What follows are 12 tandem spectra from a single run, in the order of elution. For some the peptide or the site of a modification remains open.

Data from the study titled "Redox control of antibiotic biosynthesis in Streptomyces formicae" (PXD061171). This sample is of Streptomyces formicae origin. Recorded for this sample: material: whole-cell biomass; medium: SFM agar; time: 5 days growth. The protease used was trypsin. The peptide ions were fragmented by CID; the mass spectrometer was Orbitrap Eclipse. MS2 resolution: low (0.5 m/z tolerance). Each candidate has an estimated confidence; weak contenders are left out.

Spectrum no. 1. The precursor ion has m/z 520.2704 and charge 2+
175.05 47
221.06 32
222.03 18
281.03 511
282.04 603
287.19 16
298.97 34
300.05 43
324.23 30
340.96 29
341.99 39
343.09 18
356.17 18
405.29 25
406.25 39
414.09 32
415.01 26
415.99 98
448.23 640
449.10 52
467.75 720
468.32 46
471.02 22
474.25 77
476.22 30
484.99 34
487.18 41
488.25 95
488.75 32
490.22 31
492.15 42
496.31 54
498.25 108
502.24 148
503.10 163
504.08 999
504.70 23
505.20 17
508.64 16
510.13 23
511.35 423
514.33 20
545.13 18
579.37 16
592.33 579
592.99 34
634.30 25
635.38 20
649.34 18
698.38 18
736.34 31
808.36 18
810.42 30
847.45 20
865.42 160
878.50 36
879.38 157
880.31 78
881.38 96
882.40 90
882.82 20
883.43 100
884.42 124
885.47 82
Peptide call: (+304.21)-TADGSER 85% / something else 15%
Mods: a TMTpro tag on the N-terminus
Calculated monoisotopic mass: 1038.5266 Da
Bonds covered: 6 of 6
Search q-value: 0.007
Protein match: ATPase involved in DNA repair (KY5_1296, A0A291Q4B5)
Residues whose order the peaks leave open: none
Fragment annotation: 448.23 [y4] | 282.04 [y5^2] | 592.33 [b3] | 511.35 [precursor-18^2] | 865.42 [b6] | 449.10 [y4+i] | 175.05 [y1] | 406.25 [b1] | 736.34 [b5] | 634.30 [y6] | 649.34 [b4]

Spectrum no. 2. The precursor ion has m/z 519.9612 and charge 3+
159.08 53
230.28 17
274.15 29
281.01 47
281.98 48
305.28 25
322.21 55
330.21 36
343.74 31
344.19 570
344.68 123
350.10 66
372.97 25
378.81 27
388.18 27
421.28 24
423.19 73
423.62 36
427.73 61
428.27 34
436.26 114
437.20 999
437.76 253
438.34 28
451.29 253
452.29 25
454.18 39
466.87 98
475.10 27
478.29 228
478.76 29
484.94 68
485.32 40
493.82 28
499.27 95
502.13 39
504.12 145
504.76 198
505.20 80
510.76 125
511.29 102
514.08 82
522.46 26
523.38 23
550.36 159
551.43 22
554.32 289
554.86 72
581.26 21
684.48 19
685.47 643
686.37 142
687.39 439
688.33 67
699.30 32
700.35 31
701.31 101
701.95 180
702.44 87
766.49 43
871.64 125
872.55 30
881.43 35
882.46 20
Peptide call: (+304.21)-SSAHWYAK(+304.21) 85% / something else 15%
Mods: a TMTpro tag on the N-terminus and a TMTpro tag on K8
Calculated monoisotopic mass: 1556.8597 Da
Bonds covered: 4 of 7
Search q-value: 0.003
Protein match: beta-glucosidase (KY5_2943, A0A291Q8A7)
Residues whose order the peaks leave open: S1-A3, Y6-A7
Fragment annotation: 437.20 [b5^2] | 685.47 [y3] | 344.19 [b4^2] | 687.39 [b4] | 554.32 [b7^2] | 451.29 [y1 or a2] | 504.76 [y5^2] | 550.36 [b3] | 686.37 [y3+i] | 871.64 [y4] | 436.26 [y4^2] | 514.08 [precursor-18^3] | 688.33 [b4+i] | 159.08 [immonium W] | 872.55 [y4+i] | 551.43 [b3+i]

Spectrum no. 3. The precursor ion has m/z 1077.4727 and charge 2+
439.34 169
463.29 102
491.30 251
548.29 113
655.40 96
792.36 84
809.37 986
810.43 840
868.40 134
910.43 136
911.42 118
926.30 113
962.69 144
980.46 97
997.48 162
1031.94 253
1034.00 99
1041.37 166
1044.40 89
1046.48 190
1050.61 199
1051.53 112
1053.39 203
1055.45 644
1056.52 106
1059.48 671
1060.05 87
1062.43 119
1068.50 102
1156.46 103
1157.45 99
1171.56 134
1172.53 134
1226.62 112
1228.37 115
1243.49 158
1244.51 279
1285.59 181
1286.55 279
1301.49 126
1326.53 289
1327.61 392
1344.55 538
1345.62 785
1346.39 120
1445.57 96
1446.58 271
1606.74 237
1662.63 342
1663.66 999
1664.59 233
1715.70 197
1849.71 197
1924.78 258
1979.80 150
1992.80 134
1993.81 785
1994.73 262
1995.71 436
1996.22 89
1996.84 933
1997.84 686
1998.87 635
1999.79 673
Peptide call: no peptide assigned

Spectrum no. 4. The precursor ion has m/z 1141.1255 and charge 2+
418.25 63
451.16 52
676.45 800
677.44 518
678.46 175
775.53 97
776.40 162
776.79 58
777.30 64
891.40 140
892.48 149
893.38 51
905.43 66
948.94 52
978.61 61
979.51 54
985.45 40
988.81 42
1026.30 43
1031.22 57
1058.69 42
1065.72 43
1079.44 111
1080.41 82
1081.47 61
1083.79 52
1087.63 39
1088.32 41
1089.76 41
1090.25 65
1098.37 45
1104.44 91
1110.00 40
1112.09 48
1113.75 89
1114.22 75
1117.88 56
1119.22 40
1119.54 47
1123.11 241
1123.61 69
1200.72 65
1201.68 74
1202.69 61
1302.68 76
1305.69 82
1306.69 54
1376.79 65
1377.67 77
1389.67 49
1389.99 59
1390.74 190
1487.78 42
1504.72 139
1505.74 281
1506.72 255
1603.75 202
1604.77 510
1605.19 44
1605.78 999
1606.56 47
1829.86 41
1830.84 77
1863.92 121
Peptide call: no peptide assigned

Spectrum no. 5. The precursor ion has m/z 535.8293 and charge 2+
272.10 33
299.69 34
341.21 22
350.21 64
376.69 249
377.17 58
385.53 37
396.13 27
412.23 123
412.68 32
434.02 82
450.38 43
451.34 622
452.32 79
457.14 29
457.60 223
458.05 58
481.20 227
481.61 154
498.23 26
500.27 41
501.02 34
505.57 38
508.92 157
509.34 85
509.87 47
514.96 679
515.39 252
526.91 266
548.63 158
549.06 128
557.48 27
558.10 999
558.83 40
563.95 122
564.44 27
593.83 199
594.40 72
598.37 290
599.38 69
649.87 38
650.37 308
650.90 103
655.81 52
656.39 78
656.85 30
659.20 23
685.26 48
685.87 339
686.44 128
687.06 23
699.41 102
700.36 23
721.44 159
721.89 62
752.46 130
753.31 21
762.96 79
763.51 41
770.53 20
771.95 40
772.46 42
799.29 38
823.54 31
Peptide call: no peptide assigned

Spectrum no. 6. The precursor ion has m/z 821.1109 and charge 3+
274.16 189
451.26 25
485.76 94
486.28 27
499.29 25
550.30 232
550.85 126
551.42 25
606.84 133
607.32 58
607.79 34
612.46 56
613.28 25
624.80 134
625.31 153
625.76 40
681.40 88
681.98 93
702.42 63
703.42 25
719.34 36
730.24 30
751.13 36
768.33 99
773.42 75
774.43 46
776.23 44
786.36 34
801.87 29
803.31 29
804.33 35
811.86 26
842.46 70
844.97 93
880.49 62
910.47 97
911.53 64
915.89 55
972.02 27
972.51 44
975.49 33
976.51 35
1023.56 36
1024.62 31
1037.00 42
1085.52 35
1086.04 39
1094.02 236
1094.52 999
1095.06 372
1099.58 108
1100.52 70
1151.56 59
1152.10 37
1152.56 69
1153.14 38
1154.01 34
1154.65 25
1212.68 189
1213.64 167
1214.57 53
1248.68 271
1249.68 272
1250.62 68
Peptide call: none found

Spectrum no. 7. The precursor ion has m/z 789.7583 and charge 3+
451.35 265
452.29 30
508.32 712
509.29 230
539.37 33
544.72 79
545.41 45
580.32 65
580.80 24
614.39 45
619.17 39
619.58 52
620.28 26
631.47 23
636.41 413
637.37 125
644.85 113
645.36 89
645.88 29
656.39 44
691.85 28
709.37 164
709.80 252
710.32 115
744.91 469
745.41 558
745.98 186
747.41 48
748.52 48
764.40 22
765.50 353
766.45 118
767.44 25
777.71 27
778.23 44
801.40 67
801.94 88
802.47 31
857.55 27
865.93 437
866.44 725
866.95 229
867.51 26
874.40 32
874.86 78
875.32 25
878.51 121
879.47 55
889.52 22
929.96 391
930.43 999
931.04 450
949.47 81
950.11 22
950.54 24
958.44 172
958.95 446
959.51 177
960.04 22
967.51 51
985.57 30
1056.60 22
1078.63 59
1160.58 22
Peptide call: not identified

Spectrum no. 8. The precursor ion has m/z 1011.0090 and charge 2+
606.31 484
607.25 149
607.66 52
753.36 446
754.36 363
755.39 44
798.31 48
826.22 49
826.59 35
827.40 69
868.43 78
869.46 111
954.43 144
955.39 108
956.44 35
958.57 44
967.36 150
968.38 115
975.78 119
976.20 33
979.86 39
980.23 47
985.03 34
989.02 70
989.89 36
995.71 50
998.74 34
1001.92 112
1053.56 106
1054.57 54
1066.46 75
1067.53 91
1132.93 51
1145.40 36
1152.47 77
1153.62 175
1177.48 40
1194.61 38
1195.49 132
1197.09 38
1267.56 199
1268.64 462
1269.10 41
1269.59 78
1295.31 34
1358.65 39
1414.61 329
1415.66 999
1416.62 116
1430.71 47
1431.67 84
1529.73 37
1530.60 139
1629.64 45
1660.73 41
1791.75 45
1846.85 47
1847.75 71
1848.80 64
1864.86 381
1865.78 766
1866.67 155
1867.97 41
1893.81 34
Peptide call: (+304.21)-SVDGYQVVDYTQWR picked at isotope +1 90%
Mods: a TMTpro tag on the N-terminus
Calculated monoisotopic mass: 2019.0022 Da
Bonds covered: 8 of 13
Residues whose order the peaks leave open: S1-V2, G4-Y5, T11-R14
Fragment annotation: 606.31 [b3] | 753.36 [y5] | 1414.61 [y11] | 1267.56 [b9] | 967.36 [y7] | 607.25 [b3+i] | 954.43 [b6] | 968.38 [y7+i] | 955.39 [b6+i] | 1053.56 [b7] | 868.43 [y6] | 1152.47 [b8] | 1066.46 [y8] | 1054.57 [b7+i] | 798.31 [a5] | 1430.71 [b10] | 1177.48 [y9-17] | 1194.61 [y9] | 1529.73 [y12]

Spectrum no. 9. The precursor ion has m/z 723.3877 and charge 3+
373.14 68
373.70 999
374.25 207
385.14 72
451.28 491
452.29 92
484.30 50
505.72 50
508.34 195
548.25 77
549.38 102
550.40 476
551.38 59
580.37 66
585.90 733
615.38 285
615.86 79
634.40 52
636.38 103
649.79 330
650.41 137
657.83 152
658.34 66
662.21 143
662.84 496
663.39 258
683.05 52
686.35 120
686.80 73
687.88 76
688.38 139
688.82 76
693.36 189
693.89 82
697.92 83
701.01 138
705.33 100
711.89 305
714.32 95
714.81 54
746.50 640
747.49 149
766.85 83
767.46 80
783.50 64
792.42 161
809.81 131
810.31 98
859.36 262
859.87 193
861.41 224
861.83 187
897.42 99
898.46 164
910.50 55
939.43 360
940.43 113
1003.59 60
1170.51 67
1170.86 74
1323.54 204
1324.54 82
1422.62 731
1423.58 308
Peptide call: no peptide assigned

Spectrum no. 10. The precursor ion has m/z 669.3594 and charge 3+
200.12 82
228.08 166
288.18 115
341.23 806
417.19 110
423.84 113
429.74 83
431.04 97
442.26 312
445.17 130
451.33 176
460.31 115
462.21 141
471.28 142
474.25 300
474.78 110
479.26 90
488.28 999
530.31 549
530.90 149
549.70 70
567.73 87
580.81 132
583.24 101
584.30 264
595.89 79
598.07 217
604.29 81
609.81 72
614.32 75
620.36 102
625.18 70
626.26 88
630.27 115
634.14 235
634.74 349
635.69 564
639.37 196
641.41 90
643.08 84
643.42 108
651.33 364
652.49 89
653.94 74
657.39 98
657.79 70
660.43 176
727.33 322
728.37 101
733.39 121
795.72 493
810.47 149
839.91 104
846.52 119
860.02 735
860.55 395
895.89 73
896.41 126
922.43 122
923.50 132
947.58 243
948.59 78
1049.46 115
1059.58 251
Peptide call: no peptide assigned

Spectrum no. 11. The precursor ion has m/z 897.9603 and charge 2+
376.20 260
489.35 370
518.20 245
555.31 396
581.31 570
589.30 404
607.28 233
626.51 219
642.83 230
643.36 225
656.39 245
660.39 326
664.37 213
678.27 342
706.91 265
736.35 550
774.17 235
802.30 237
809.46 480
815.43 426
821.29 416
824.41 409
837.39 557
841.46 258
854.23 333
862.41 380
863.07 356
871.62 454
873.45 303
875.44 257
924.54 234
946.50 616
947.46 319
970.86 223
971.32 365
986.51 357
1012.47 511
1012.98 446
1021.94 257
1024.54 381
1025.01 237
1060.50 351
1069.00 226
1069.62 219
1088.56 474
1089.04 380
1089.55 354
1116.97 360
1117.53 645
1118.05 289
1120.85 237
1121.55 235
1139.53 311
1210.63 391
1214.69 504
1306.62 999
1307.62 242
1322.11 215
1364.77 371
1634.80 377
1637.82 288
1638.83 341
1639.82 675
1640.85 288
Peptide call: unassigned

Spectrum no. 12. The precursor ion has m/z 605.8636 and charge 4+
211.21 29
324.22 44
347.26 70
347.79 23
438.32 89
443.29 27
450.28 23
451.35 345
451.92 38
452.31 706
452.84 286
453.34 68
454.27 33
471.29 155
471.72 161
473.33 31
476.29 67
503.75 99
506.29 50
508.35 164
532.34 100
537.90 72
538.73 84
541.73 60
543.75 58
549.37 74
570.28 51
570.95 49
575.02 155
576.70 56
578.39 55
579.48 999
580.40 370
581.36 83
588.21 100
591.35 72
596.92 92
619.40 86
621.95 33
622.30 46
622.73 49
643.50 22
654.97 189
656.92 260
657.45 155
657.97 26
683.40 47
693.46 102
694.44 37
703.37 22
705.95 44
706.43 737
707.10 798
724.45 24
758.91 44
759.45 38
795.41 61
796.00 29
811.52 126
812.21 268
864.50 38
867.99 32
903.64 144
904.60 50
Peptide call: unidentified